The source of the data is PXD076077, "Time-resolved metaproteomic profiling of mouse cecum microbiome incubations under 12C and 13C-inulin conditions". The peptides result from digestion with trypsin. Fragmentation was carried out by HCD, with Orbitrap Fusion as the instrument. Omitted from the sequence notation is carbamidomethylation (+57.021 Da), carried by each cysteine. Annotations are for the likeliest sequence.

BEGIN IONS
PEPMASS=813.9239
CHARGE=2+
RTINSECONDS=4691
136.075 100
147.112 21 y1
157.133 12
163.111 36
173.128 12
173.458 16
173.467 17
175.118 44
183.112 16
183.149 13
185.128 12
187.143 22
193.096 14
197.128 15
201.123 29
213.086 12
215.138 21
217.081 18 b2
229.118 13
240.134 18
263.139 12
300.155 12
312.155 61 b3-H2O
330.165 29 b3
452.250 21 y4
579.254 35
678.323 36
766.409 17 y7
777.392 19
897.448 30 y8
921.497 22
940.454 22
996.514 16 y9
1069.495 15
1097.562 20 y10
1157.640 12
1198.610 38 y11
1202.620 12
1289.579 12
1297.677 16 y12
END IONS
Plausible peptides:
1. DTIVTTVMSNLGFTK | 99%
Molecular formula: C71H119N17O24S
Mass error: -0.1 ppm
Matched intensity: 31%
Backbone bonds with an ion: 9 of 14
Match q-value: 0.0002
Stretches of unproven order: D1-T2, S9-L11, G12-T14